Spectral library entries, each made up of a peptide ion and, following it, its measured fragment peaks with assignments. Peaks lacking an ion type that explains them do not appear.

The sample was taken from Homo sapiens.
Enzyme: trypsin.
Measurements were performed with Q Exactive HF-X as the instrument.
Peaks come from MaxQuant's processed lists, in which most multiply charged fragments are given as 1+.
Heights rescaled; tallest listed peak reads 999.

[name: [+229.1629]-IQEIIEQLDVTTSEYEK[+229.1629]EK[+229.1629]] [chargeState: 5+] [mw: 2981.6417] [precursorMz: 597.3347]
# m/e  INTENSITY  label
102.055  187  imm E
136.076  481  imm Y
230.170  503  cleaved tag
376.276  999  y1
471.311  248  b2
600.357  658  b3
713.440  514  b4
826.524  178  b5
862.577  182  y3
991.619  242  y4
1154.684  532  y5
1283.726  204  y6
1370.760  403  y7
1572.853  279  y9
1786.952  122  y11
How sure: almost certain